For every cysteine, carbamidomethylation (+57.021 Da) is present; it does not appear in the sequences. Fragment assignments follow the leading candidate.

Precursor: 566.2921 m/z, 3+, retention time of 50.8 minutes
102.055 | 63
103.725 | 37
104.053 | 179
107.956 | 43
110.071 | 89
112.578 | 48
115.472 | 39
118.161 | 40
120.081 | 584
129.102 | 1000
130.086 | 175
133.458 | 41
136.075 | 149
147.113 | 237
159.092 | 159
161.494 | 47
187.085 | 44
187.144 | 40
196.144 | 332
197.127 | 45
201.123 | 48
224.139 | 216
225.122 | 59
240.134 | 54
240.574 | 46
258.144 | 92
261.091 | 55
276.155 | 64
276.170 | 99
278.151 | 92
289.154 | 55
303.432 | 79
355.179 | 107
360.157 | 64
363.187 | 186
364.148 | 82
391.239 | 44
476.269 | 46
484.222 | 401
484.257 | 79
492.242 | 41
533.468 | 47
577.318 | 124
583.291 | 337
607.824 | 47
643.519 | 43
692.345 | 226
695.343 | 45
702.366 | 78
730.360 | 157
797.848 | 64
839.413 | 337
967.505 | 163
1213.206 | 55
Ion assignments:
129.102	y1-H2O
120.081	immonium F
484.222	b4
583.291	b5
839.413	y7
147.113	y1
692.345	y6
224.139	b2-H2O
363.187	y3
104.053	immonium M
130.086	y1-NH3
967.505	y8
730.360	b6
577.318	y5
355.179	b3-H2O
276.170	int. FK
258.144	y2-H2O
364.148	int. FDT
484.257	y8^2+
702.366	a6
276.155	y2
102.055	immonium E
225.122	b2-NH3
201.123	int. IS
476.269	y4
492.242	int. KFDT
Candidates:
1. QLME(-h2o)VFKFDTISEK (confidence 80%)
Neutral mass: 1695.854 Da

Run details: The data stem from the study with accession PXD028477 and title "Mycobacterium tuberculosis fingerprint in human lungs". Species listed for the study: Homo sapiens and Mycobacterium tuberculosis H37Rv. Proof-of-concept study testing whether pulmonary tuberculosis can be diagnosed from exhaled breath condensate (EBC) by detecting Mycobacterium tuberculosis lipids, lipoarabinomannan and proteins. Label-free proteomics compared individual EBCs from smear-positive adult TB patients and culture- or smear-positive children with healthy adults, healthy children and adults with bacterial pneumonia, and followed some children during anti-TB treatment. Experimental condition: material: exhaled breath condensate; extract: total protein, trypsin digest. Enzyme used for proteolysis: trypsin. Instrument used: Q Exactive HF-X.